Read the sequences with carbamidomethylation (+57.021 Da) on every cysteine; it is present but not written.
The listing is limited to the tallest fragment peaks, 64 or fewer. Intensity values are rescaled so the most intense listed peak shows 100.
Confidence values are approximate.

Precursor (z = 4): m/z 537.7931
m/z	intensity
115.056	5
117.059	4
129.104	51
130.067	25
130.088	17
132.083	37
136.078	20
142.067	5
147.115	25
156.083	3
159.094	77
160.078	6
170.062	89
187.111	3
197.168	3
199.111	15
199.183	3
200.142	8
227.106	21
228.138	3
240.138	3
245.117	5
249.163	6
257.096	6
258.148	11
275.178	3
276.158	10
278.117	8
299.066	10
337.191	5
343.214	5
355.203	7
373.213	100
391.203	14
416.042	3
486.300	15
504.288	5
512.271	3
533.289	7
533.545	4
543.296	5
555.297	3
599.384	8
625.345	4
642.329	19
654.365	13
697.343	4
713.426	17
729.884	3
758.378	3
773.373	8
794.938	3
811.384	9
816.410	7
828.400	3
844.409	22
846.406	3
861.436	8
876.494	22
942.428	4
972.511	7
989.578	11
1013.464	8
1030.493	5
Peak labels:
  373.213 y_3
  129.104 y_1-H2O
  130.067 y_2-NH3++
  147.115 y_1
  876.494 y_7
  136.078 immonium Y
  130.088 y_1-NH3
  713.426 y_6
  486.300 y_4
  391.203 int(LYN)
  258.148 y_2-H2O
  989.578 y_8
  276.158 y_2
  599.384 y_5
  355.203 y_3-H2O
  504.288 int(LYNL)
  533.545 p-NH3++++
  187.111 y_3++
Suggested sequence: TLAESMGIEVKLYNLLPEK, 0.90
Chemical formula: C97H162N22O30S; Precursor mass error: -5.3 ppm; Intensity explained: 43%; Protein: Tyrosine aminotransferase (TAT, P17735); Measured neutral mass: 2147.143 Da

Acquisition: The sample was prepared from Homo sapiens. enzyme=trypsin. The method of fragmentation was HCD.